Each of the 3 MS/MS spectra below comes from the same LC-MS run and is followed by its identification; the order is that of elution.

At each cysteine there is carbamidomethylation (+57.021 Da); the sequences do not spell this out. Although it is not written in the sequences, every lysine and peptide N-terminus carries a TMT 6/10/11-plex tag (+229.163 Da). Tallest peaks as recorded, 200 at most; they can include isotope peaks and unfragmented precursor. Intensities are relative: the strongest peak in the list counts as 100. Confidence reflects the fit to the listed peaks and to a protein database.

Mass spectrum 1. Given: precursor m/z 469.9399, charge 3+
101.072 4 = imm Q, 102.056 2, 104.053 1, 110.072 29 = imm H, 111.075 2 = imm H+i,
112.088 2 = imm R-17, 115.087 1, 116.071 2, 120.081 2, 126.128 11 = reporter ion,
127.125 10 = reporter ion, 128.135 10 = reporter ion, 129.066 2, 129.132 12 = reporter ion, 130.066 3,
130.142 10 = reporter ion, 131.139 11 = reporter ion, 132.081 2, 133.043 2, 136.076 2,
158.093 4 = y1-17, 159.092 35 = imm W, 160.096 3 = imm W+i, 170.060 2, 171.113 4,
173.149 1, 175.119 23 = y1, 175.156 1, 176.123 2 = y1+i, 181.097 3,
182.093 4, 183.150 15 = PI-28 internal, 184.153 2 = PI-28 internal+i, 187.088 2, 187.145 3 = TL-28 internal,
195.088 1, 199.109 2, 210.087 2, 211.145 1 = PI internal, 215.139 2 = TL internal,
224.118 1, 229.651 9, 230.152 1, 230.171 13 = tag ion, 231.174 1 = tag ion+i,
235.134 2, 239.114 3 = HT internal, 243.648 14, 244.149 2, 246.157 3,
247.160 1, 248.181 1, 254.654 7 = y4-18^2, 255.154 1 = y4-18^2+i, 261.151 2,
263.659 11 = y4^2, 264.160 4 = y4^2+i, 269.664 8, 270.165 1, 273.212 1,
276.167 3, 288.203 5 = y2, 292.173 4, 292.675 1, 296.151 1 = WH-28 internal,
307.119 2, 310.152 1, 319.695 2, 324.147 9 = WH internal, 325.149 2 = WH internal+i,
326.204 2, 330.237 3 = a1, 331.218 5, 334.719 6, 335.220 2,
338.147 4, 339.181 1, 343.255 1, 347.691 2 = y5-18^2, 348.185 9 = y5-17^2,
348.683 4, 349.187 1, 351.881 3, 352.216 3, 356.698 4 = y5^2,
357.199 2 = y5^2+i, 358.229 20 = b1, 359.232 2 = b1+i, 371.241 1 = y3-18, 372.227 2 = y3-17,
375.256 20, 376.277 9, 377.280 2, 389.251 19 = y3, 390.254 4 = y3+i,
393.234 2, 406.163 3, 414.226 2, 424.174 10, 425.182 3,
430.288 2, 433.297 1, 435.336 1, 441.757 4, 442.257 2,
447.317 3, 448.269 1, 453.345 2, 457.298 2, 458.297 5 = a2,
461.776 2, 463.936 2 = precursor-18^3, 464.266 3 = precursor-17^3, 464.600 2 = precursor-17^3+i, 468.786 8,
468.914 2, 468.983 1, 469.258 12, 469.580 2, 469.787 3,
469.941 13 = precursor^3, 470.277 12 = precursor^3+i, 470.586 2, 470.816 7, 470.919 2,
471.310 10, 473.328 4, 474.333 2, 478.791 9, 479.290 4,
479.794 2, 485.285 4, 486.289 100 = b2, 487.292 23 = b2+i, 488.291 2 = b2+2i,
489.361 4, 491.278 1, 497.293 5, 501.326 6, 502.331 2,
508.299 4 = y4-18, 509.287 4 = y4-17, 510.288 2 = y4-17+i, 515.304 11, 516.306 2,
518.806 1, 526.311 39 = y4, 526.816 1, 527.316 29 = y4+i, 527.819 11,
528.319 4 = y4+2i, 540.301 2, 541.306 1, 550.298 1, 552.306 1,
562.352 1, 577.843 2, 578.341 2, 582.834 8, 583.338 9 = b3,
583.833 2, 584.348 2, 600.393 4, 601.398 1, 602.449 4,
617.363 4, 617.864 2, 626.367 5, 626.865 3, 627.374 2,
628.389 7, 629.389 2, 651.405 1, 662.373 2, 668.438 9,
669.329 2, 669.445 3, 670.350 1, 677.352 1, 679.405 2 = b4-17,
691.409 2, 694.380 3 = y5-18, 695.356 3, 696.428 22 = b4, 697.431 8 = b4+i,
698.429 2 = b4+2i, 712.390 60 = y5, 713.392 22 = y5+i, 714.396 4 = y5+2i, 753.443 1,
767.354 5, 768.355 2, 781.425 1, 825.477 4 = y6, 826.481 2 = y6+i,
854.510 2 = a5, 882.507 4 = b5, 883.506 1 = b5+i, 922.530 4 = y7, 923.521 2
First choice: QQPIWHTLR
How sure: 99%
Formula: C62[13C]4H103N18[15N]O15

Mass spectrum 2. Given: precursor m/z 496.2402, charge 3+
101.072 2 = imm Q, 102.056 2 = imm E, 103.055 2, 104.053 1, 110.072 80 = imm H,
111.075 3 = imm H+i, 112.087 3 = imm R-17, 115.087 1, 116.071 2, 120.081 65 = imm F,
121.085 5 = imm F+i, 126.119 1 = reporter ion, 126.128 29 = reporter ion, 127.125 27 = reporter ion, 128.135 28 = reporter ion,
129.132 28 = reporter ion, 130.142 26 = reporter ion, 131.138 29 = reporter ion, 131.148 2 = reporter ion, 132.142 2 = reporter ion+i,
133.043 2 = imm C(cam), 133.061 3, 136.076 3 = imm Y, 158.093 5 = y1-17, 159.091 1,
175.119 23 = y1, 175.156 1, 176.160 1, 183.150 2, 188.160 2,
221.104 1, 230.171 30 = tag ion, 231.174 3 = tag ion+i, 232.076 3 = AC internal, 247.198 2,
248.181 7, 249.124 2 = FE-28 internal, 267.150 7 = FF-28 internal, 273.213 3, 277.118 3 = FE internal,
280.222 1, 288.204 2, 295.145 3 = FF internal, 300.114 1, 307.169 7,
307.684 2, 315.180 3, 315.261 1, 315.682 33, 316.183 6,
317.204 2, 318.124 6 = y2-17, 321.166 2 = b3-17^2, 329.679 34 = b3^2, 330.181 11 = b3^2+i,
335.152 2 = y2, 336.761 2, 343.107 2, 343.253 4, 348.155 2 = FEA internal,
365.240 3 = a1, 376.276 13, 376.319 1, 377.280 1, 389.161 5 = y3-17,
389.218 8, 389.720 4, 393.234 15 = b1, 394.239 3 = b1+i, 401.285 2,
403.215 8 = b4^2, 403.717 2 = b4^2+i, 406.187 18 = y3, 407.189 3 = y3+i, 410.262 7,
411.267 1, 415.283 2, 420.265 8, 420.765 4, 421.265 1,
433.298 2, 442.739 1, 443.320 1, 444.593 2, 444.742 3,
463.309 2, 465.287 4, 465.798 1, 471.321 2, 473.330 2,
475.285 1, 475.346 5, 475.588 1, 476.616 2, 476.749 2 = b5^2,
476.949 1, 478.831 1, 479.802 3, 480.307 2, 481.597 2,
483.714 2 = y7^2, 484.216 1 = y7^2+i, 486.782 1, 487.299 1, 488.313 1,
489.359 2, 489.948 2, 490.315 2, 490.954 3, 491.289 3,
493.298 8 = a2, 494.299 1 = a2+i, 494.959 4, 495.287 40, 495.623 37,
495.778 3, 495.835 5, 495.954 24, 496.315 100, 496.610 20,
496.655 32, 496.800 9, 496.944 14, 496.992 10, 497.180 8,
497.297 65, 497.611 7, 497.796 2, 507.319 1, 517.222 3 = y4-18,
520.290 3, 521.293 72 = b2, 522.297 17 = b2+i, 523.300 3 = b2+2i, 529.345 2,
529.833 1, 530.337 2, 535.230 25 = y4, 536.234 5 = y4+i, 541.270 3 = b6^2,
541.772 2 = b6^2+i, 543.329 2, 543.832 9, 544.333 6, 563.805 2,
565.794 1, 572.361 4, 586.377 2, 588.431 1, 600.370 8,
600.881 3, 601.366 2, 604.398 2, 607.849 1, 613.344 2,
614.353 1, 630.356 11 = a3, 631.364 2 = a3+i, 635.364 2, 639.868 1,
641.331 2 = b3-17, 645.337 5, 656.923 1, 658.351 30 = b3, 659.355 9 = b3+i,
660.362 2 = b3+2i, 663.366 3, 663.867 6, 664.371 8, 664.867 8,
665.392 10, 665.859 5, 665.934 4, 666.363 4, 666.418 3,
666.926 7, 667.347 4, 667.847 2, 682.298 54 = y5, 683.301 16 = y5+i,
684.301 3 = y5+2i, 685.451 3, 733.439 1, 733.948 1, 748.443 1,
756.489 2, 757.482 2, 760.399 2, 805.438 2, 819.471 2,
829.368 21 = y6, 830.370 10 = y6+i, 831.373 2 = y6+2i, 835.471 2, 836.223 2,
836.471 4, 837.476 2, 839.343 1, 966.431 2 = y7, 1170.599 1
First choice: YQHFFEACR
How sure: 99%
Formula: C65[13C]4H96N17[15N]O17S

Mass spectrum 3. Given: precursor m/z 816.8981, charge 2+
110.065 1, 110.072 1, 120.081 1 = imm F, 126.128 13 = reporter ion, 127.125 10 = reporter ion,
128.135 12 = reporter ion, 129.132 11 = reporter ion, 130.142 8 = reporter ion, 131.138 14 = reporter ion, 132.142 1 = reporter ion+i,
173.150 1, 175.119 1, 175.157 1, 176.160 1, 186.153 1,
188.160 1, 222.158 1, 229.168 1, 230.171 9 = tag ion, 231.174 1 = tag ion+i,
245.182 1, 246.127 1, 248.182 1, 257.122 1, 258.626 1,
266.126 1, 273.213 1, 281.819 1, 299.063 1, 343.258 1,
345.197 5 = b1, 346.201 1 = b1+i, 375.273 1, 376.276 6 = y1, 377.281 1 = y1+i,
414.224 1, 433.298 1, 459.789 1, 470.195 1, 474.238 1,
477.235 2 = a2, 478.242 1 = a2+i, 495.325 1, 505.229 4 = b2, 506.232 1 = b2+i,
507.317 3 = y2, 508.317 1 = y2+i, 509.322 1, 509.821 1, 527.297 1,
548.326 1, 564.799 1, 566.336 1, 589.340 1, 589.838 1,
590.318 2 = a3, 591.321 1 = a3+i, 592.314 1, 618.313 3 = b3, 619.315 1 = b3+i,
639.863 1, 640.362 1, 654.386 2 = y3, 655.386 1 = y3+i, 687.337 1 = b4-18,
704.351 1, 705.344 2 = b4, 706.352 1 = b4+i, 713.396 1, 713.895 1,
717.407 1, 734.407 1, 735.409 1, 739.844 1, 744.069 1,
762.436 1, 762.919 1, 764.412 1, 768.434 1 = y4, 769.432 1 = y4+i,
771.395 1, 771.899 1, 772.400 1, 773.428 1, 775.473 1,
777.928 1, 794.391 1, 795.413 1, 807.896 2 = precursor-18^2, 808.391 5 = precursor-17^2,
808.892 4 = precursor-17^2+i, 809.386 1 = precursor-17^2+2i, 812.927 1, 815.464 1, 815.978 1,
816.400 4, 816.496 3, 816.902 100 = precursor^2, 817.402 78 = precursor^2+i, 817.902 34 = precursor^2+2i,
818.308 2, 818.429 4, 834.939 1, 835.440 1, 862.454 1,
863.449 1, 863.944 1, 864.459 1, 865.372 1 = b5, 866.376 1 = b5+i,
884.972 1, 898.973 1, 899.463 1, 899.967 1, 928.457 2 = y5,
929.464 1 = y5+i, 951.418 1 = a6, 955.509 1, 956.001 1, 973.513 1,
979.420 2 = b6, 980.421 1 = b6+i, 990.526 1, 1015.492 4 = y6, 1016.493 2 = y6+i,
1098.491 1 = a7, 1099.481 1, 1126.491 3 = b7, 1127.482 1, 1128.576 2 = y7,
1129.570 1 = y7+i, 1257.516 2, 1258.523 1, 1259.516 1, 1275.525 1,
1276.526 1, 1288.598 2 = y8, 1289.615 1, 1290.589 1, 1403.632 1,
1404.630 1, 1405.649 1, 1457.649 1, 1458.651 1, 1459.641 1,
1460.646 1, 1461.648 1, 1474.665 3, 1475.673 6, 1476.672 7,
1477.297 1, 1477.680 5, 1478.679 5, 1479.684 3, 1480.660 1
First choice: DCISCNFMK
How sure: 99%
Formula: C63[13C]8H115N15[15N]2O20S3

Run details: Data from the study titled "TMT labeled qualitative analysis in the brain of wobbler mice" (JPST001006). Organism: Mus musculus. The study compares brain proteomes of wobbler mice, a model of amyotrophic lateral sclerosis (ALS), with wild-type littermates. Samples were TMT-labelled, pooled and fractionated at high pH; each run is one fraction of the pooled mixture. Brain proteins digested, TMT-labelled, pooled, high-pH reversed-phase fractionated; LC-MS/MS on Q Exactive. Recorded for this sample: material: brain; tmt mix: wobbler and wild type; fraction: 12. Enzyme used for proteolysis: trypsin. Mass spectrometer used: Q Exactive.